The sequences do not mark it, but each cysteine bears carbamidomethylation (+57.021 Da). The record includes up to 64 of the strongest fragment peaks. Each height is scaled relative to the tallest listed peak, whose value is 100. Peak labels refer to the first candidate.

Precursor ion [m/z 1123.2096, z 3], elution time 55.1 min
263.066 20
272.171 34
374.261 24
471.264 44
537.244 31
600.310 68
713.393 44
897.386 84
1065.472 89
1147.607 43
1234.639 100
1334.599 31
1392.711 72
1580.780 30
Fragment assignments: 272.171 (y2), 471.264 (y4), 600.310 (y5), 713.393 (y6), 897.386 (b12), 1065.472 (b14), 1147.607 (y10), 1234.639 (y11), 1334.599 (b17), 1392.711 (y13), 1580.780 (y15)
Best match: GGPGM[Oxidation]GGAPGAAPAPATPLAGDGMSASYTAVIEAQRP
Confidence in the match: probable
Error: +2.9 ppm; Share of listed intensity explained: 90%; Bonds covered: 11 of 36; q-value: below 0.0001; Protein match: DUF4198 domain-containing protein (CCNA_03157, A0A0H3CE32); Protein positions: 258-294; Measured neutral mass: 3366.607 Da

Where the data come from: Species: Caulobacter vibrioides. Experimental condition: strain: NA1000 derivative; material: cells; extract: anti-FLAG co-immunoprecipitation after formaldehyde crosslinking. Digestion: trypsin. Instrument: Q Exactive Plus; fragmentation: HCD.